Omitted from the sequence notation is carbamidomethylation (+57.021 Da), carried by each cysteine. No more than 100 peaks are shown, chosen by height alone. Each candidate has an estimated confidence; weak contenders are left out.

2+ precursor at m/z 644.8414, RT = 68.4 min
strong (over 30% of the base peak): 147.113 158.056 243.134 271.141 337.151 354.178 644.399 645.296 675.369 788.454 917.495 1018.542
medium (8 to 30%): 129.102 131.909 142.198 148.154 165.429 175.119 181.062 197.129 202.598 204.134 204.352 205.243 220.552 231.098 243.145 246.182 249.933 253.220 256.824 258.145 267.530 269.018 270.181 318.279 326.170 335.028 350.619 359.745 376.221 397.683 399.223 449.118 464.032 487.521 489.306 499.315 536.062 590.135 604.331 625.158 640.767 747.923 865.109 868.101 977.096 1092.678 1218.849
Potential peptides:
- [Carbamyl]-NITEIADLTQK 99%
Modified residues: carbamylation on the N-terminus; Protein: Troponin I, cardiac muscle (TNNI3, P19429); Protein positions: 121-131; Organism: Homo sapiens; Measured neutral mass: 1287.668 Da; Order not shown by the fragments: T9-Q10
Identified fragments:
y1 147.113
y3 376.221
y4 489.306
y5 604.331
y6 675.369
y7 788.454
y8 917.495
y9 1018.542
b1 158.056
b2 271.141
y1-H2O 129.102
y2-NH3 258.145
b3-H2O 354.178
a2 243.145
int(TE) 231.098
int(EI) 243.134

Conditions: Species sampled: Homo sapiens. Sample conditions: clinical group: histologically normal; time: adult; material: heart; extract: basic reversed-phase peptide fractionation; method: basic reversed-phase fractionation, LTQ Orbitrap Elite; fraction: 05. The peptides come from proteins digested with trypsin. For these spectra the fragmentation method was HCD.